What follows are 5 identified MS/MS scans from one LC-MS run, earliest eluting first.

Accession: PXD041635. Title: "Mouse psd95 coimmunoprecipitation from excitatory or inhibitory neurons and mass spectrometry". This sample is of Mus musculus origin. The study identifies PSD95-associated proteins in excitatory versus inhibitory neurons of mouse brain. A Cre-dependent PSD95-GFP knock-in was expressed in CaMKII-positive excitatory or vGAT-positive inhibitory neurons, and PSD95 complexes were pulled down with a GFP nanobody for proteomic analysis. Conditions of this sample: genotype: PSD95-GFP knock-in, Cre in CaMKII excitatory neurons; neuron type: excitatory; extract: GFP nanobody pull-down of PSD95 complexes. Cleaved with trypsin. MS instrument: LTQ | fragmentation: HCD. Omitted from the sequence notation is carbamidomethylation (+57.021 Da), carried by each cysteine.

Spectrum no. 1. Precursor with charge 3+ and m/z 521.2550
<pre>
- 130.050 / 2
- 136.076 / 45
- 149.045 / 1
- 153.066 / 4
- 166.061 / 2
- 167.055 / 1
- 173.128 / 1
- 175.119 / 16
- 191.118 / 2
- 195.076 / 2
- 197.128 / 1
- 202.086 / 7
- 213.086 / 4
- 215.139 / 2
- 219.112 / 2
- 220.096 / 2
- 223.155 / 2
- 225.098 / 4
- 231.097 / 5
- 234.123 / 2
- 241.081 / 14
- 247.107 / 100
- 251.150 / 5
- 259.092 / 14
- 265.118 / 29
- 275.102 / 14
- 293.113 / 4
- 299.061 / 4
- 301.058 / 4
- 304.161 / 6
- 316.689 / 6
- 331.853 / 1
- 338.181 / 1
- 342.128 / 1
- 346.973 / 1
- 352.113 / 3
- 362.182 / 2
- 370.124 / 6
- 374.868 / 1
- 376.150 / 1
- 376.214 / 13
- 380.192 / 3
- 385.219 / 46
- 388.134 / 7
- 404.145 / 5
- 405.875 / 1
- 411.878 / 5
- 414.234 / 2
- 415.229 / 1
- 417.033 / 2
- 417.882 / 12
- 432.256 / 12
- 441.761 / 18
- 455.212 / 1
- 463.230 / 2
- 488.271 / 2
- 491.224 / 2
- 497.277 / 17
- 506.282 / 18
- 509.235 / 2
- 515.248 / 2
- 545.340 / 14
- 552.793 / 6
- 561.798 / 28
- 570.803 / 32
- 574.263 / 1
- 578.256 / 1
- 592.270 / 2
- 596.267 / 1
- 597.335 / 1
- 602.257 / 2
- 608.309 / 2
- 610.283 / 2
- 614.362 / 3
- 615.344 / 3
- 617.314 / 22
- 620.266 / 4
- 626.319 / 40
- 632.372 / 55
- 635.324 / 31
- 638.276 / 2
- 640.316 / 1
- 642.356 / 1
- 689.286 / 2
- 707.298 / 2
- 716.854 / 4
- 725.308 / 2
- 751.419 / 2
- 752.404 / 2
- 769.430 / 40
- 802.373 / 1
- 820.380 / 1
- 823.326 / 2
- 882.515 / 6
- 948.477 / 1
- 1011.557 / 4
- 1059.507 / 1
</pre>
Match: EYEEEIHSLKER - 99%
Precursor mass error: +0.7 ppm; Explained intensity: 70%; Cleavages seen: 11 of 11; Protein match: Ras/Rap GTPase-activating protein SynGAP (Syngap1, F6SEU4)
Peak assignments:
* 632.37 = y5
* 385.22 = y6(2+)
* 136.08 = immonium Y
* 626.32 = y10-18(2+)
* 769.43 = y6
* 570.80 = y9(2+)
* 635.32 = y10(2+)
* 265.12 = a2
* 561.80 = y9-18(2+)
* 506.28 = y8(2+)
* 441.76 = y7(2+)
* 497.28 = y8-18(2+)
* 175.12 = y1
* 275.10 = b2-18
* 545.34 = y4
* 241.08 = internal EE-18
* 259.09 = internal EE
* 376.21 = y6-18(2+)
* 432.26 = y3
* 388.13 = internal EEE
* 882.52 = y7
* 370.12 = internal EEE-18
* 304.16 = y2
* 316.69 = y5(2+)
* 251.15 = internal IH
* 231.10 = internal EE-28
* 404.15 = b3-18
* 293.11 = b2
* 1011.56 = y8
* 225.10 = internal HS
* 716.85 = y11(2+)
* 614.36 = y5-18
* 380.19 = internal EIH
* 615.34 = y5-17
* 362.18 = internal EIH-18
* 509.24 = internal EEIH
* 223.16 = internal IH-28
* 752.40 = y6-17
* 515.25 = parent-18(3+)
* 751.42 = y6-18
* 338.18 = internal IHS
* 415.23 = y3-17

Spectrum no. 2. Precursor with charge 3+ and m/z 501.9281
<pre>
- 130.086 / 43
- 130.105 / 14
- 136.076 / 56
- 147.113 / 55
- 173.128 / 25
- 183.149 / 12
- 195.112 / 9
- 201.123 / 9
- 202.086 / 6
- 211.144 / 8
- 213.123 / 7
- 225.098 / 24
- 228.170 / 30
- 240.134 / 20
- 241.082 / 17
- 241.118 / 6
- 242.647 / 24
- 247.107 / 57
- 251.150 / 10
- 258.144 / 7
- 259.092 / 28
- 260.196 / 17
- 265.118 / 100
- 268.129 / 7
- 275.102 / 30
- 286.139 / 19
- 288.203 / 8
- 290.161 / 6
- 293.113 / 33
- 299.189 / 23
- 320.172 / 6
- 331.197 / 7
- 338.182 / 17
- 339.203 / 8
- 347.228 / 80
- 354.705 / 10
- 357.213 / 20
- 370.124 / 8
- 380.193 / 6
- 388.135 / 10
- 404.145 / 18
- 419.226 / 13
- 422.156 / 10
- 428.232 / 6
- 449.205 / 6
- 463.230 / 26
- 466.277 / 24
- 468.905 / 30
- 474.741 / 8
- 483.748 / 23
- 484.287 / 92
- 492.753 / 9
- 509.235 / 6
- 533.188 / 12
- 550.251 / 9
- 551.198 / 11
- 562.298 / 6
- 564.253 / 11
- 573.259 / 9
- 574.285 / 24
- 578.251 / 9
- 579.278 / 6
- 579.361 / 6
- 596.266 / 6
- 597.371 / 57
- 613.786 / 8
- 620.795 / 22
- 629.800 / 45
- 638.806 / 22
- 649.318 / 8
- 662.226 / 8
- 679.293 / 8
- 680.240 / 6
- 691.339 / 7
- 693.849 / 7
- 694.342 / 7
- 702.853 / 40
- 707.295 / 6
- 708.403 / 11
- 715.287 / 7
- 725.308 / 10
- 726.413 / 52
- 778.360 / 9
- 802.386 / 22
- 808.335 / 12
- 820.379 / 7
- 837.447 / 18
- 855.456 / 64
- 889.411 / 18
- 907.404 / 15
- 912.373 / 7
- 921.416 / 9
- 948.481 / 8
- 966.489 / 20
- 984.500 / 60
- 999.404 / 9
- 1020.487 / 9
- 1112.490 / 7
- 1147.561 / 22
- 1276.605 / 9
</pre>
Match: VKEYEEEIHSLK - 99%
Precursor mass error: +0.5 ppm; Explained intensity: 78%; Cleavages seen: 11 of 11; Protein match: Ras/Rap GTPase-activating protein SynGAP (Syngap1, F6SEU4)
Peak assignments:
* 265.12 = internal EY-28
* 484.29 = y4
* 347.23 = y3
* 855.46 = y7
* 984.50 = y8
* 597.37 = y5
* 136.08 = immonium Y
* 147.11 = y1
* 726.41 = y6
* 629.80 = y10-18(2+)
* 130.09 = y1-17
* 702.85 = y11(2+)
* 293.11 = internal EY
* 275.10 = internal EY-18
* 468.91 = y11(3+)
* 228.17 = b2
* 259.09 = internal EE
* 173.13 = internal SL-28
* 242.65 = y4(2+)
* 574.29 = y9(2+)
* 466.28 = y4-18
* 225.10 = internal HS
* 483.75 = y8-18(2+)
* 299.19 = y5(2+)
* 638.81 = y10(2+)
* 1147.56 = y9
* 240.13 = internal KE-18
* 966.49 = y8-18
* 357.21 = b3
* 837.45 = y7-18
* 404.15 = internal EYE-18
* 338.18 = internal IHS
* 241.08 = internal EE-18
* 260.20 = y2
* 907.40 = b7
* 419.23 = y7-18(2+)
* 708.40 = y6-18
* 551.20 = internal EYEE
* 251.15 = internal IH
* 354.71 = y6-18(2+)
* 422.16 = internal EYE
* 388.14 = internal EEE
* 778.36 = b6
* 1020.49 = b8
* 492.75 = y8(2+)
* 201.12 = internal SL
* 1276.61 = y10
* 550.25 = internal KEYE
* 613.79 = b10-18(2+)
* 211.14 = b2-17
* 339.20 = b3-18
* 370.12 = internal EEE-18
* 649.32 = b5
* 693.85 = y11-18(2+)
* 694.34 = y11-17(2+)
* 258.14 = internal KE
* 579.28 = b9(2+)
* 509.24 = internal EEIH
* 320.17 = internal IHS-18
* 579.36 = y5-18
* 428.23 = y7(2+)
* 380.19 = internal EIH

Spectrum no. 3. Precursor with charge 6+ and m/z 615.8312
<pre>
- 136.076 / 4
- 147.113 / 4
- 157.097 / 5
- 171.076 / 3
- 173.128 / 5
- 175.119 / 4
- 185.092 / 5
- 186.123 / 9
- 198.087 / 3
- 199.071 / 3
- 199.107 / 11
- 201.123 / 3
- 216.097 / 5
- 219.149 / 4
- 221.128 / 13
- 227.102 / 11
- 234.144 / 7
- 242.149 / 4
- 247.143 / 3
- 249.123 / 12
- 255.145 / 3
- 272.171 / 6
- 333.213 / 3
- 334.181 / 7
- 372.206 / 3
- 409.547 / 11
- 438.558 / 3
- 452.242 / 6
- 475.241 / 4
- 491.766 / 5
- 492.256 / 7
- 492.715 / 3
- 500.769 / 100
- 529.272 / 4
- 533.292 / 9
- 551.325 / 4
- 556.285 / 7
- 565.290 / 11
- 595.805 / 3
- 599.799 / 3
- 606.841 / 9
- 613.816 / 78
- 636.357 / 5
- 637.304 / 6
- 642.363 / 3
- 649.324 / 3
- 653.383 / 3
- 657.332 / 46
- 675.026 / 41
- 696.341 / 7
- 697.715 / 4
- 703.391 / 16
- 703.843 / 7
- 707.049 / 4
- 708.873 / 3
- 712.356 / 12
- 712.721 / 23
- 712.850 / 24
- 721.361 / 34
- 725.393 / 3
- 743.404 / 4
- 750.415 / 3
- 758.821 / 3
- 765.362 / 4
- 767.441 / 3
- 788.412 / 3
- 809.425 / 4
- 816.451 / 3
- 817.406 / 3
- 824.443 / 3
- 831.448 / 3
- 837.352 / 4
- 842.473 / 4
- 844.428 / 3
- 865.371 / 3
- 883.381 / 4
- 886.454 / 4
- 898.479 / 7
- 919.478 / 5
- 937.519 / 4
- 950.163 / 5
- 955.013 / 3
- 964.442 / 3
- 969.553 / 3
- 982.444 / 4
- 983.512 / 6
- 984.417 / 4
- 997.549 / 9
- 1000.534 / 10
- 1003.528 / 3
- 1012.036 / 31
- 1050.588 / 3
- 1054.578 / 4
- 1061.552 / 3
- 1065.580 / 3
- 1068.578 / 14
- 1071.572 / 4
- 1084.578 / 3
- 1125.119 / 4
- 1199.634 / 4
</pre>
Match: GKSQQLTVSAAQKPRPSSGNLLQSPEPSYGPARPR - 99%
Precursor mass error: +1.0 ppm; Explained intensity: 73%; Cleavages seen: 21 of 34; Protein match: Ras/Rap GTPase-activating protein SynGAP (Syngap1, F6SEU4)
Peak assignments:
* 500.77 = b10(2+)
* 613.82 = y11(2+)
* 657.33 = y12(2+)
* 675.03 = b20(3+)
* 721.36 = y13(2+)
* 1012.04 = b20(2+)
* 712.85 = y13-17(2+)
* 712.72 = b21(3+)
* 1068.58 = b21(2+)
* 712.36 = y13-18(2+)
* 409.55 = y11(3+)
* 227.10 = internal PE
* 199.11 = internal PE-28
* 565.29 = y10(2+)
* 1000.53 = b10
* 186.12 = b2
* 556.29 = y10-18(2+)
* 492.26 = b10-17(2+)
* 334.18 = y9(3+)
* 452.24 = y8(2+)
* 272.17 = y2
* 983.51 = b10-17
* 491.77 = b10-18(2+)
* 185.09 = internal PS
* 216.10 = internal SQ
* 950.16 = y27(3+)
* 636.36 = y6-17
* 157.10 = internal PS-28
* 173.13 = internal TV-28
* 175.12 = y1
* 529.27 = b5
* 886.45 = y8-17
* 842.47 = b8
* 242.15 = internal QL
* 1199.63 = b12
* 136.08 = immonium Y
* 743.40 = b7
* 1071.57 = b11
* 1125.12 = b22(2+)
* 1003.53 = b20-17(2+)
* 750.42 = b22(3+)
* 955.01 = b19(2+)
* 198.09 = internal SQ-18
* 372.21 = b7(2+)
* 438.56 = y12(3+)
* 725.39 = b7-18
* 816.45 = y7
* 653.38 = y6
* 255.15 = b3-18
* 788.41 = y22(3+)
* 201.12 = internal TV

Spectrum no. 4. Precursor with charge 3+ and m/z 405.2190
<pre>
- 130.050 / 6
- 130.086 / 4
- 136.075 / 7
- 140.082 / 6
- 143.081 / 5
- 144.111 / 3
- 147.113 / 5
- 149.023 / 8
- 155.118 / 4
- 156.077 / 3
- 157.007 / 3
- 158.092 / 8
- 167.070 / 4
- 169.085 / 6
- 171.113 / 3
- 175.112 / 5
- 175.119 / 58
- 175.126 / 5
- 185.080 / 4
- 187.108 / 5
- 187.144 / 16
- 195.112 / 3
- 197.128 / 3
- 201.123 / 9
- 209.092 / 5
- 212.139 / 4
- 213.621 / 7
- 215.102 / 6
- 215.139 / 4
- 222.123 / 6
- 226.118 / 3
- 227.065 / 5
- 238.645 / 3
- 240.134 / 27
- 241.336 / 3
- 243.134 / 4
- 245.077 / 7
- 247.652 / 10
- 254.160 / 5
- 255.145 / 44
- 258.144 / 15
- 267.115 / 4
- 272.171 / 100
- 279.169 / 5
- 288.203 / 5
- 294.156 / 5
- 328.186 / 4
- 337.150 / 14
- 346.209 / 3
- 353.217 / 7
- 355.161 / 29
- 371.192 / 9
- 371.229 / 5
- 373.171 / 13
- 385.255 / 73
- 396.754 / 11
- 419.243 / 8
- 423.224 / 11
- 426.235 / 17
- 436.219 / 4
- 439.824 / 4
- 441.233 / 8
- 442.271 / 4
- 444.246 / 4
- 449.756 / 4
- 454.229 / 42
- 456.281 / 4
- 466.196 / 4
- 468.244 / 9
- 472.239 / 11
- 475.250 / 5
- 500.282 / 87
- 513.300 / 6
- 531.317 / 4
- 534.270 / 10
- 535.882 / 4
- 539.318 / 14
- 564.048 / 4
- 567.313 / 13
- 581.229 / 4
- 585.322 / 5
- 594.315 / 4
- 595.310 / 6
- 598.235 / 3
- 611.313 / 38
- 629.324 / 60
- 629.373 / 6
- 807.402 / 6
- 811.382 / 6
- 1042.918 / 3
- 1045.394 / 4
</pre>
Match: EKDVLEDIPR - 99%
Precursor mass error: +0.1 ppm; Explained intensity: 64%; Cleavages seen: 8 of 9; Protein match: Microtubule-associated protein 2 (Map2, P20357)
Peak assignments:
* 272.17 = y2
* 500.28 = y4
* 385.26 = y3
* 629.32 = y5
* 175.12 = y1
* 255.15 = y2-17
* 454.23 = b4-18
* 611.31 = y5-18
* 355.16 = b3-18
* 240.13 = b2-18
* 258.14 = b2
* 373.17 = b3
* 567.31 = b5-18
* 472.24 = b4
* 158.09 = y1-17
* 245.08 = internal ED
* 215.10 = internal DV
* 811.38 = b7-18
* 227.07 = internal ED-18
* 187.11 = internal DV-28
* 585.32 = b5
* 254.16 = y2-18
* 444.25 = a4
* 215.14 = internal LE-28
* 456.28 = internal KDVL
* 243.13 = internal LE
* 328.19 = internal DVL

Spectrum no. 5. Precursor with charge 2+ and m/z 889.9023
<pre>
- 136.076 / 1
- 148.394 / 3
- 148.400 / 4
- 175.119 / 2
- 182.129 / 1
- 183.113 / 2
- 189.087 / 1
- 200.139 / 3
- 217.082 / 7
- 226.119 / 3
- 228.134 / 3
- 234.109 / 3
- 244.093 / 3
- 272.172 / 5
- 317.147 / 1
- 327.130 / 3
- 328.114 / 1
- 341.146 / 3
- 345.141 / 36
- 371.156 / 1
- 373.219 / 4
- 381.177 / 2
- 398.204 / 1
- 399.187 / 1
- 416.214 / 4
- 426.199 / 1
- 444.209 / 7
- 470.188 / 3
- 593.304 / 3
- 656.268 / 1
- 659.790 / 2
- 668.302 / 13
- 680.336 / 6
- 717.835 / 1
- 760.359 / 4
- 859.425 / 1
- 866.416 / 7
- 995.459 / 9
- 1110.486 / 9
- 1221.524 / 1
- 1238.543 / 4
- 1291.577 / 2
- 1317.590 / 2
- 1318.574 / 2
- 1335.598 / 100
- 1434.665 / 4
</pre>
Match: TDQVPQDEWSGYTPR - 99%
Precursor mass error: -0.4 ppm; Explained intensity: 91%; Cleavages seen: 12 of 14; Protein match: Disks large-associated protein 1 (Dlgap1, Q3TSN1)
Peak assignments:
* 1335.60 = y11
* 345.14 = b3
* 668.30 = y11(2+)
* 995.46 = y8
* 1110.49 = y9
* 217.08 = b2
* 444.21 = b4
* 866.42 = y7
* 680.34 = y6
* 272.17 = y2
* 416.21 = a4
* 1434.67 = y12
* 1238.54 = y10
* 373.22 = y3
* 200.14 = internal QV-28
* 226.12 = internal PQ
* 341.15 = internal PQD
* 244.09 = internal DQ
* 470.19 = internal PQDE
* 593.30 = y5
* 327.13 = b3-18
* 228.13 = internal QV
* 1317.59 = y11-18
* 659.79 = y11-17(2+)
* 1318.57 = y11-17
* 175.12 = y1
* 426.20 = b4-18
* 189.09 = a2
* 317.15 = a3
* 1221.52 = y10-17
* 328.11 = b3-17
* 136.08 = immonium Y
* 717.84 = y12(2+)
* 656.27 = internal PQDEW